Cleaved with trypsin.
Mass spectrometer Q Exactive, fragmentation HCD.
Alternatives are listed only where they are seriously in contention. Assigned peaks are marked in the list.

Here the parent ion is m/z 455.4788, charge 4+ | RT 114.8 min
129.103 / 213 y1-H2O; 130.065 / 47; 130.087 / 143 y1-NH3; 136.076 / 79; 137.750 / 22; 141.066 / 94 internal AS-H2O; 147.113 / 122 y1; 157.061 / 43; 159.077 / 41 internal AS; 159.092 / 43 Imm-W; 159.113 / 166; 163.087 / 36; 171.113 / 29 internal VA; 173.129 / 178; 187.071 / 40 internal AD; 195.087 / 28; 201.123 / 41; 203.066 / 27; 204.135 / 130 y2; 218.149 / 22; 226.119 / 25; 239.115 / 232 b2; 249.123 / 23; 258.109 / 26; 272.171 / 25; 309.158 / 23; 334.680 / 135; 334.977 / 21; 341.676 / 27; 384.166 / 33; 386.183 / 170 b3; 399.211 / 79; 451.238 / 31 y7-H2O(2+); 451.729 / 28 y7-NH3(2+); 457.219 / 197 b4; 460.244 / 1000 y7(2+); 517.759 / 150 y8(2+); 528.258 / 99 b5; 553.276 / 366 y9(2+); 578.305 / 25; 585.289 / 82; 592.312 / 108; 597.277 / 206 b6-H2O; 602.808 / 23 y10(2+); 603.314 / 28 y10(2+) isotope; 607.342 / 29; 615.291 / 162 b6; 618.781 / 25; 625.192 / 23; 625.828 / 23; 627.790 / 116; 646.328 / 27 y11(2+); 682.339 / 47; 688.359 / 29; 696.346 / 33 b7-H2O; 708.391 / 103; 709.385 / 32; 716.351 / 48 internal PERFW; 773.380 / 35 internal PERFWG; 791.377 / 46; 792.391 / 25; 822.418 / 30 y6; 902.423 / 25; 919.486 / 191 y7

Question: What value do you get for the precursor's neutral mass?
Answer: It is 1817.886 Da, since (m/z − 1.00728) × 4 gives that value.

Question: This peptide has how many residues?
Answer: Length: 16 residues.

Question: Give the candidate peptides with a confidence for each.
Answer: THFAASVADPERFWGK
Match confidence: near certain

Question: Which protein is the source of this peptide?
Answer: Acyl-CoA synthetase short-chain family member 3, mitochondrial (Acss3, Q14DH7), residues 59 to 74.